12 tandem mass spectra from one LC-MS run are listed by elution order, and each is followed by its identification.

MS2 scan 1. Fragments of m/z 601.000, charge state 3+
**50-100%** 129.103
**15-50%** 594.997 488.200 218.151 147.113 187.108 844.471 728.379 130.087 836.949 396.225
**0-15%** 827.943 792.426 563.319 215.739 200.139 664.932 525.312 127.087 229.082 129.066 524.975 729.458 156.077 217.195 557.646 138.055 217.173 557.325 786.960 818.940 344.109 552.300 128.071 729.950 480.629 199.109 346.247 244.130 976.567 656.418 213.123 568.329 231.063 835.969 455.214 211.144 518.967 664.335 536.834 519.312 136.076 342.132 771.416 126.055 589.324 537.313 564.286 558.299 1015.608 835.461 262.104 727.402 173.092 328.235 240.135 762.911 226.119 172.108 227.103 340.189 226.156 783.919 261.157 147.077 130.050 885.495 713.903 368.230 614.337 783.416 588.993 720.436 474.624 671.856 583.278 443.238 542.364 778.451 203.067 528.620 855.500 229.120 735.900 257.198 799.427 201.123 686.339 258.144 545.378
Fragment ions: y1 +K = 147.113 | y2 +A = 218.151 | y3 +K = 346.247 | y5 +AK = 545.378 | y9 2+ = 536.834 | y11 2+ +KK = 664.932 | y13 2+ +DE = 786.960 | y13 3+ = 524.975 | y14 2+ +D = 844.471 | y14 3+ = 563.319 | b2 +(ac)-AD = 229.082 | b3 +D = 344.109 | b9 2+ = 564.286 | b11 2+ +EA = 664.335 | b12 2+ +K = 728.379 | b13 2+ +K = 792.426 | b14 2+ +A = 827.943 | y1-H2O = 129.103 | y1-NH3 = 130.087 | y2-H2O = 200.139 | y2-NH3 = 201.123 | y3-H2O = 328.235 | y6-H2O = 656.418 | y12-H2O 2+ = 720.436 | y13-NH3 2+ = 778.451 | y14-H2O 2+ = 835.461 | y14-NH3 2+ = 835.969 | b13-H2O 2+ = 783.416 | b13-NH3 2+ = 783.919 | b14-H2O 2+ = 818.940 | precursor-H2O 3+ = 594.997 | int. DDEK = 488.200 | y13 3+ isotope = 525.312
Leading candidate: (ac)-ADDEKKRLEEAKKAK - very high, 99%
Modifications: acetylation on the N-terminus
Explained intensity: 53%
Protein's organism: Hermetia illucens
Residues the ladder does not order: R7-E9

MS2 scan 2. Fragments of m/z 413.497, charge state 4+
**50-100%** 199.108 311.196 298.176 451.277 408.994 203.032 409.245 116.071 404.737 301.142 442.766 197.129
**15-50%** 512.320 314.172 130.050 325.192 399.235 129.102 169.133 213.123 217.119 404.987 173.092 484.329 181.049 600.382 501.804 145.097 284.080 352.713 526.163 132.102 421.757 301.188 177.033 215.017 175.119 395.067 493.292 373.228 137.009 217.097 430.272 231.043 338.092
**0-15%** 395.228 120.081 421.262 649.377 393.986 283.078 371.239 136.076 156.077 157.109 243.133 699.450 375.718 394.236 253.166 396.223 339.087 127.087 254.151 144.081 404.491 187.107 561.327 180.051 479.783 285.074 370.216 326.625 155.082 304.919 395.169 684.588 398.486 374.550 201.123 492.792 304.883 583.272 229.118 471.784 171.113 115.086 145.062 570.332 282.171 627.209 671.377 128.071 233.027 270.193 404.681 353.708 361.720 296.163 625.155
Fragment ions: y1 +R = 175.119 | y7 2+ = 451.277 | y7 3+ = 301.188 | y8 2+ +T = 501.804 | y9 2+ +H = 570.332 | b2 +LR = 270.193 | b3 +E = 399.235 | b4 +I = 512.320 | b5 +H = 649.377 | b5 2+ = 325.192 | b6 2+ +T = 375.718 | y1-H2O = 157.109 | y6-NH3 2+ = 394.236 | y7-NH3 2+ = 442.766 | y8-H2O 2+ = 492.792 | y8-NH3 2+ = 493.292 | y9-H2O 2+ = 561.327 | b2-NH3 = 253.166 | b2-NH3 2+ = 127.087 | a3 = 371.239 | a4 = 484.329 | precursor-H2O 4+ = 408.994 | precursor-NH3 4+ = 409.245 | int. TPV = 298.176 | imm. F = 120.081
Leading candidate: LREIHTPVFRRAR - very high, 99%
Modifications: none
Explained intensity: 33%
Protein's organism: Hermetia illucens
Residues the ladder does not order: L1-R2, P7-A12

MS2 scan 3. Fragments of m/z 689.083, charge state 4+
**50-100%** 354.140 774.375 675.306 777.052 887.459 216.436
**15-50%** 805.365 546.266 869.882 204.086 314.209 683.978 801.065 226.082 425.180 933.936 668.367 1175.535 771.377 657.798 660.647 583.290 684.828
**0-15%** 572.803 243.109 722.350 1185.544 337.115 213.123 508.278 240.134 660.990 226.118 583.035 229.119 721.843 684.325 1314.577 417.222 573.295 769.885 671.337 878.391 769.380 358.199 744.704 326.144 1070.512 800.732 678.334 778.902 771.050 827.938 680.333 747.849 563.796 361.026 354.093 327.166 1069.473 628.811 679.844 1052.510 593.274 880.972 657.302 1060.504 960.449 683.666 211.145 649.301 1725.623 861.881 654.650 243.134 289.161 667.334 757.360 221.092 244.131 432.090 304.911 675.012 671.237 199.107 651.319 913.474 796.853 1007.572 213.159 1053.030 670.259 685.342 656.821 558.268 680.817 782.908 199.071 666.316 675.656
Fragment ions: y2 +NR = 289.161 | y3 +Q = 417.222 | y4 +E = 546.266 | y5 +E = 675.306 | y6 +V = 774.375 | y7 +L = 887.459 | y8 2+ +K = 508.278 | y9 2+ +E = 572.803 | y18 2+ = 1052.510 | y19 3+ +Q = 744.704 | y20 3+ +P = 777.052 | y21 3+ +A = 800.732 | b2 +(pyro)-QN = 226.082 | b3 +Q = 354.140 | b4 +A = 425.180 | b14 2+ = 747.849 | b15 2+ +D = 805.365 | b16 2+ +E = 869.882 | b17 2+ +K = 933.936 | b18 3+ +L = 660.647 | y5-H2O = 657.302 | y6-NH3 = 757.360 | y9-H2O 2+ = 563.796 | b3-NH3 = 337.115 | b15-NH3 2+ = 796.853 | a3 = 326.144 | precursor-NH3 4+ = 684.828 | int. LV = 213.159 | int. PQ = 226.118 | int. VE = 229.119 | int. NQ = 243.109 | int. PQT = 327.166 | y21 3+ isotope = 801.065
Leading candidate: (pyro)-QNQAPQTKSRAADDDEKLVEEQNR - very high, 99%
Modifications: cyclisation to pyroglutamate on the N-terminus
Explained intensity: 55%
Protein's organism: Hermetia illucens
Residues the ladder does not order: Q1-N2, T7-D14, N23-R24

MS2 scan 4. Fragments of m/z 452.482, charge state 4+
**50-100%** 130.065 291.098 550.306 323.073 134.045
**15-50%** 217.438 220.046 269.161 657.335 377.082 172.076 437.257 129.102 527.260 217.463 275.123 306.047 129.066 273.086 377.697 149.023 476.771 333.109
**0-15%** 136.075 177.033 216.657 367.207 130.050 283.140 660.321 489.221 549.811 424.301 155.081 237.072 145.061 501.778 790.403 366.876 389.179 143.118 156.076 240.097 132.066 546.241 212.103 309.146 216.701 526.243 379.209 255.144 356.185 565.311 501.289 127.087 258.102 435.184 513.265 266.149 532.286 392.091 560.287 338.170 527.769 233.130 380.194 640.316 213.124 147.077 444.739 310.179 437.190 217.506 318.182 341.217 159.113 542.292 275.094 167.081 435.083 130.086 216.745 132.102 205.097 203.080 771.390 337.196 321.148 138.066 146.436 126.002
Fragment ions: y1 +L = 132.102 | y2 +H = 269.161 | y4 +YQ = 560.287 | y5 +P = 657.335 | y6 2+ +P = 377.697 | b2 +HH = 275.123 | b2 2+ = 138.066 | b4 +VD = 489.221 | b5 +G = 546.241 | b7 +PK = 771.390 | b11 2+ = 527.260 | y3-H2O = 379.209 | y3-NH3 = 380.194 | b3-H2O = 356.185 | imm. Y = 136.075
Leading candidate: HHVDGPKGPGAPPYQHL - high, 90%
Modifications: none
Explained intensity: 15%
Protein's organism: Hermetia illucens
Residues the ladder does not order: V3-D4, P6-K7, G8-A11, Y14-Q15

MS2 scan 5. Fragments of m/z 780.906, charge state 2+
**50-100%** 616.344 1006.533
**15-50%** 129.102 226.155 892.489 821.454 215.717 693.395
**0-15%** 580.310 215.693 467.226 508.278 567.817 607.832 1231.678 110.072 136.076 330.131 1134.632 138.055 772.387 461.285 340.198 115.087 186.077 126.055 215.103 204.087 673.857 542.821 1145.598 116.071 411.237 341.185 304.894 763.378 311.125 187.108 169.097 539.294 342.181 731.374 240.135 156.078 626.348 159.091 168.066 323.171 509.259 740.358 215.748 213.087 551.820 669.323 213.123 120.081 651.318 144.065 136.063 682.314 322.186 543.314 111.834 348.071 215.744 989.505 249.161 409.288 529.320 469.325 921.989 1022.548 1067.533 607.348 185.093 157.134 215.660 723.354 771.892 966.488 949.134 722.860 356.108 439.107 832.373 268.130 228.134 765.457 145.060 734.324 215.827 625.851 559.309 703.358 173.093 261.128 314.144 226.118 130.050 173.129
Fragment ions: y2 +YE = 311.125 | y3 +R = 467.226 | y4 +L = 580.310 | y5 +I = 693.395 | y6 +Q = 821.454 | y7 +A = 892.489 | y8 +N = 1006.533 | y9 +K = 1134.632 | y9 2+ = 567.817 | y10 +P = 1231.678 | y10 2+ = 616.344 | y11 2+ +D = 673.857 | y12 2+ +D = 731.374 | b2 +VD = 215.103 | b3 +D = 330.131 | b6 +PKN = 669.323 | b7 +A = 740.358 | b11 2+ = 625.851 | y1-H2O = 130.050 | y8-NH3 = 989.505 | y9-NH3 2+ = 559.309 | y10-H2O 2+ = 607.348 | y10-NH3 2+ = 607.832 | y12-NH3 2+ = 722.860 | b6-H2O = 651.318 | a2 = 187.108 | precursor-H2O 2+ = 771.892 | precursor-NH3 2+ = 772.387 | int. DP-CO = 185.093 | int. DP = 213.087 | int. PK = 226.155 | int. NAQ = 314.144 | int. PKN = 340.198 | int. DPK = 341.185 | int. PKNA = 411.237 | int. PKNAQ = 539.294 | imm. Y = 136.076
Leading candidate: VDDPKNAQILRYE - very high, 99%
Modifications: none
Explained intensity: 62%
Protein's organism: Hermetia illucens
Residues the ladder does not order: Y12-E13

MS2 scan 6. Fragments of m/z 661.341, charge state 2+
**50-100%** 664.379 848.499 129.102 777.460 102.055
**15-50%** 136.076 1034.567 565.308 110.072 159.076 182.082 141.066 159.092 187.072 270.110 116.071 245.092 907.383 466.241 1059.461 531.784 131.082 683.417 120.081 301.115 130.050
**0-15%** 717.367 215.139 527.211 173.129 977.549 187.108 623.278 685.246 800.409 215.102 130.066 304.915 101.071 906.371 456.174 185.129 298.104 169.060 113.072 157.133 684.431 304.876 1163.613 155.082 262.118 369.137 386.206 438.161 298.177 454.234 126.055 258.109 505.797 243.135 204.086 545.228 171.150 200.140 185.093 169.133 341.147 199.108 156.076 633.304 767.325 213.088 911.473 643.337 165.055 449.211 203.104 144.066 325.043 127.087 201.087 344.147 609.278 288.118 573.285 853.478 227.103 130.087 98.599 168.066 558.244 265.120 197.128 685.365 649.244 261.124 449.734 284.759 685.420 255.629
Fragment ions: y1 +Y = 182.082 | y4 +RGA = 466.241 | y5 +V = 565.308 | y6 +V = 664.379 | y7 +I = 777.460 | y8 +A = 848.499 | y9 +E = 977.549 | y10 +G = 1034.567 | y11 +E = 1163.613 | b2 +GT = 159.076 | b3 +E = 288.118 | b6 +GEA = 545.228 | y4-NH3 = 449.211 | b2-H2O = 141.066 | b3-H2O = 270.110 | b5-H2O = 456.174 | b6-H2O = 527.211 | a2 = 131.082 | int. GEA = 258.109 | imm. E = 102.055 | imm. Y = 136.076
Leading candidate: GTEGEAIVVRGAY - very high, 99%
Modifications: none
Explained intensity: 43%
Protein's organism: Hermetia illucens
Residues the ladder does not order: G1-T2, R10-A12

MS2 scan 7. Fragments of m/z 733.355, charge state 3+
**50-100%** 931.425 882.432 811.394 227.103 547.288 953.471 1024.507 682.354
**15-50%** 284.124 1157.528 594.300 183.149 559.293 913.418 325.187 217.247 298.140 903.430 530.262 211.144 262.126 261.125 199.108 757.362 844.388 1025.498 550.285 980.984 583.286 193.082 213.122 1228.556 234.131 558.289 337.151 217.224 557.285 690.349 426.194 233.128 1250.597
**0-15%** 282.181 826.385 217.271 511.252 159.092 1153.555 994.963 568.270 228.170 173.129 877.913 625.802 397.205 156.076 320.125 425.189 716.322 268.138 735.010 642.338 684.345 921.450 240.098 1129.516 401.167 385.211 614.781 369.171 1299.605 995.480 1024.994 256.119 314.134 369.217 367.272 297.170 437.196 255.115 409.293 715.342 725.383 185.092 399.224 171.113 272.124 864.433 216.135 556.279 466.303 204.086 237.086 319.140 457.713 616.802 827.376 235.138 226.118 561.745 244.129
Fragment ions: y2 +SS = 193.082 | y5 +RSF = 583.286 | y6 +V = 682.354 | y7 +E = 811.394 | y8 +A = 882.432 | y9 +A = 953.471 | y10 +A = 1024.507 | y11 +E = 1153.555 | y12 +P = 1250.597 | y12 2+ = 625.802 | y8-H2O = 864.433 | y11-H2O 2+ = 568.270 | y12-H2O 2+ = 616.802 | b2-NH3 = 268.138 | b4-H2O 2+ = 233.128 | b5-NH3 = 594.300 | b6-NH3 = 757.362 | b7-NH3 = 844.388 | b8-NH3 = 931.425 | b10-NH3 = 1157.528 | b11-NH3 = 1228.556 | b11-NH3 2+ = 614.781 | b12-NH3 = 1299.605 | b16-NH3 2+ = 877.913 | b17-NH3 2+ = 921.450 | b18-NH3 2+ = 994.963 | int. SSP = 272.124 | int. PEA = 298.140 | int. SPE = 314.134 | int. SSPE = 401.167
Leading candidate: QRPTQYSSPEAAAEVRSFSS - high, 90%
Modifications: none
Explained intensity: 41%
Protein's organism: Hermetia illucens
Residues the ladder does not order: Q1-S8, R16-F18

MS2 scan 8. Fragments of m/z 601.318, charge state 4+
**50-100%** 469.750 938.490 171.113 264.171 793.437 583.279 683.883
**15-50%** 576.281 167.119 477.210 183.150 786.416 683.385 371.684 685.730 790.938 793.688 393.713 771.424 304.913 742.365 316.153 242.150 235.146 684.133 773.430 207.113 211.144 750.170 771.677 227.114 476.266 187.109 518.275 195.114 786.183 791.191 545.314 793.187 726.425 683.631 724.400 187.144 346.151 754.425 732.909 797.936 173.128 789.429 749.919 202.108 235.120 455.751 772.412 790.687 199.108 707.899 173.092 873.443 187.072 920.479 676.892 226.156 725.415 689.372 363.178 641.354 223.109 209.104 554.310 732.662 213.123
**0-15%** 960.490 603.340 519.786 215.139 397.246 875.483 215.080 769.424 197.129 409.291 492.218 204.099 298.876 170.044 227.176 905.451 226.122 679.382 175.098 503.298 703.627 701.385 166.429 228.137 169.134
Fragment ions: y2 +AH = 227.114 | y4 +SY = 477.210 | y5 +V = 576.281 | y6 +I = 689.372 | y7 +P = 786.416 | y7 2+ = 393.713 | y8 +S = 873.443 | y9 +S = 960.490 | b2 +VA = 171.113 | b3 +A = 242.150 | b11 2+ = 554.310 | y2-H2O = 209.104 | b11-H2O 2+ = 545.314
Leading candidate: VAAYPGHAIVKTSFSSPIVSYAH - high, 90%
Modifications: none
Explained intensity: 16%
Residues the ladder does not order: V1-A2, Y4-K11, T12-F14, S20-Y21, A22-H23

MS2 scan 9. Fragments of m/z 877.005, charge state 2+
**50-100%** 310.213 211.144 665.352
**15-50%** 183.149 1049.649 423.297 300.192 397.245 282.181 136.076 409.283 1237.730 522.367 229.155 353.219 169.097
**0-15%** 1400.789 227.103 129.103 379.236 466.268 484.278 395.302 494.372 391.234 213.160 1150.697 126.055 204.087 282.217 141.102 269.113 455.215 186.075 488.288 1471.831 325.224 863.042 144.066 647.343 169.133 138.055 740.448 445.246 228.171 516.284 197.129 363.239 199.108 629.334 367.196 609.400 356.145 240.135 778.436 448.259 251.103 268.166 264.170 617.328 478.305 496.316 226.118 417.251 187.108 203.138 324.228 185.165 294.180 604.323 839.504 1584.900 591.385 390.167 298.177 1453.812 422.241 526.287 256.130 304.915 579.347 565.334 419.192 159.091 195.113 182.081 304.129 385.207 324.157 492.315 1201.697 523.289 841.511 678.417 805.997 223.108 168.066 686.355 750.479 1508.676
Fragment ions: y2 +LA = 203.138 | y3 +P = 300.192 | y8 = 740.448 | y9 +V = 839.504 | y11 +PL = 1049.649 | y12 +T = 1150.697 | y13 +S = 1237.730 | y14 +Y = 1400.789 | y15 +A = 1471.831 | y16 +L = 1584.900 | b2 +AP = 169.097 | b3 +L = 282.181 | b4 +A = 353.219 | b5 +Y = 516.284 | b15 = 1453.812 | b3-H2O = 264.170 | b7-H2O = 686.355 | a2 = 141.102 | a4 = 325.224 | a5 = 488.288 | int. AAP = 240.135 | int. PLV = 310.213 | int. PLAY = 445.246 | imm. Y = 136.076
Leading candidate: APLAYSTPLVAARAAPLA - very high, 99%
Modifications: none
Explained intensity: 35%
Protein's organism: Hermetia illucens
Residues the ladder does not order: A1-P2, P8-L9, A11-A15, L17-A18

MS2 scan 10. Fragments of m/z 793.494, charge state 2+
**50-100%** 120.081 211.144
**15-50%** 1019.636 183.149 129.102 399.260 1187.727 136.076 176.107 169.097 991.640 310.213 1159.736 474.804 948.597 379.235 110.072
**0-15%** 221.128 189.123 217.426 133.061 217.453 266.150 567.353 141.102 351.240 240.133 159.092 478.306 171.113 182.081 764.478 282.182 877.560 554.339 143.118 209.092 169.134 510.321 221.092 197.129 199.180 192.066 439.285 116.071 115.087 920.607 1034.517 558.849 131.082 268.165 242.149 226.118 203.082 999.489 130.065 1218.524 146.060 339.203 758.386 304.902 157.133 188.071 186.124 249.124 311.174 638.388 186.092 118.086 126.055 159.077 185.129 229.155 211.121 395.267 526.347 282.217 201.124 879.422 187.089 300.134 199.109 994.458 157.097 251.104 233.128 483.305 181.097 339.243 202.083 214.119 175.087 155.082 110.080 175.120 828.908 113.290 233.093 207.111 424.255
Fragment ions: y2 +VA = 189.123 | y4 +PI = 399.260 | y6 +PA = 567.353 | y7 +A = 638.388 | b2 +LA = 185.129 | b5 +ARA = 483.305 | b6 +A = 554.339 | b8 +PL = 764.478 | b9 +L = 877.560 | b9 2+ = 439.285 | b10 +A = 948.597 | b10 2+ = 474.804 | b11 +A = 1019.636 | b11 2+ = 510.321 | b12 2+ +P = 558.849 | b13 +A = 1187.727 | y2-H2O = 171.113 | a2 = 157.133 | a6 = 526.347 | a10 = 920.607 | a11 = 991.640 | a13 = 1159.736 | int. AAP = 240.133 | int. PAP = 266.150 | int. APL = 282.182 | int. PIV = 310.213 | int. AAPA = 311.174 | int. PAPI = 379.235 | int. APLL = 395.267 | int. PAPIV = 478.306
Leading candidate: LAARAAPLLAAPAPIVA - very high, 99%
Modifications: none
Explained intensity: 37%
Protein's organism: Hermetia illucens
Residues the ladder does not order: L1-A2, A3-A5, P7-L8, P14-I15, V16-A17

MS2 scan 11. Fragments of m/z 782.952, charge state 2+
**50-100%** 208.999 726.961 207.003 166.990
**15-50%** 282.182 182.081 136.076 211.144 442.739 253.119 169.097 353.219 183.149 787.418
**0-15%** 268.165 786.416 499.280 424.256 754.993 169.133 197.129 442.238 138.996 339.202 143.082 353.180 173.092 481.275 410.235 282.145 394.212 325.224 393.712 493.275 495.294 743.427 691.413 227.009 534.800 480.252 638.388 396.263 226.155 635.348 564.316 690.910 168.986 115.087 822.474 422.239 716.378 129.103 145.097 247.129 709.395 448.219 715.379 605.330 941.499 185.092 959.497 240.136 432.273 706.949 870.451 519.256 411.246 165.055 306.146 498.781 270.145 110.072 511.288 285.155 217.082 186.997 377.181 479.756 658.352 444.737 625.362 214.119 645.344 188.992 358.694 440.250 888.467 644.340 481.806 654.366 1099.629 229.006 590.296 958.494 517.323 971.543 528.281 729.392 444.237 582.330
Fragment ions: y2 +DL = 247.129 | y7 = 743.427 | y9 +DL = 971.543 | y10 +K = 1099.629 | y13 2+ +PAL = 690.910 | b2 +(ac)-AA = 185.092 | b3 +P = 282.145 | b4 +A = 353.180 | b7 +LKD = 709.395 | b8 +L = 822.474 | y13 2+ isotope = 691.413
Leading candidate: (ac)-AAPALKDLPKVATDL - high, 90%
Modifications: acetylation on the N-terminus
Explained intensity: 7%
Protein's organism: Hermetia illucens
Residues the ladder does not order: A1-A2, P9-T13, D14-L15

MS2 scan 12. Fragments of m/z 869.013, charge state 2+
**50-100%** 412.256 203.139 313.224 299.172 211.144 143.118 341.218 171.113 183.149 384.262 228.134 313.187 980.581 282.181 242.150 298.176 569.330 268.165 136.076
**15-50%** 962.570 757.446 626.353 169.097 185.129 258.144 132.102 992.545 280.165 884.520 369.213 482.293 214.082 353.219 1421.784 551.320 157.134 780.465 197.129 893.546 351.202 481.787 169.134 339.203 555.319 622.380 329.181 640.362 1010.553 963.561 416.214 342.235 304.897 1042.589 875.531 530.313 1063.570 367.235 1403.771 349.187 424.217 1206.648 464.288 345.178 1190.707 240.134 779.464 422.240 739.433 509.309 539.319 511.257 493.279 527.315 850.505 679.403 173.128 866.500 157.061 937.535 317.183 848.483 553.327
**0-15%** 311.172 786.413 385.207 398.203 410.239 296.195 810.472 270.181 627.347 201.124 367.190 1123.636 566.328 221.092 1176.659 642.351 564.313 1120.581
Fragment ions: y1 +L = 132.102 | y2 +A = 203.139 | y8 = 757.446 | b2 +AV = 171.113 | b3 +G = 228.134 | b4 +I = 341.218 | b5 +A = 412.256 | b6 +P = 509.309 | b9 +LGT = 780.465 | b10 +L = 893.546 | b11 +S = 980.581 | b13 +PL = 1190.707 | y2-H2O = 185.129 | y8-H2O = 739.433 | b10-H2O = 875.531 | b11-H2O = 962.570 | a2 = 143.118 | a4 = 313.224 | a5 = 384.262 | int. SGL-H2O = 240.134 | int. GIA = 242.150 | int. SGL = 258.144 | int. PLG = 268.165 | int. VGI = 270.181 | int. LSP-H2O = 280.165 | int. IAP = 282.181 | int. LSP = 298.176 | int. SGLA = 329.181 | int. GIAP = 339.203 | int. LSSG = 345.178 | int. PLGT = 369.213 | int. SPLS = 385.207 | int. PLGTLS = 569.330
Leading candidate: AVGIAPLGTLSPLSSGLAL - very high, 99%
Modifications: none
Explained intensity: 48%
Protein's organism: Hermetia illucens
Residues the ladder does not order: A1-V2, L7-T9, P12-L13, S14-L17

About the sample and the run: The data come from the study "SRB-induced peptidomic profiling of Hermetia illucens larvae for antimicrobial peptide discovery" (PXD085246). Organism(s): Hermetia illucens. The sample: material: whole larvae; time: fifth-instar larvae, 24 h after challenge; treatment: untreated control; extract: 8 M urea lysate, ultrafiltration filtrate (peptides). The experiment did not involve protease digestion of the sample. Instrument used: Q Exactive HF-X. Fragmentation used: HCD.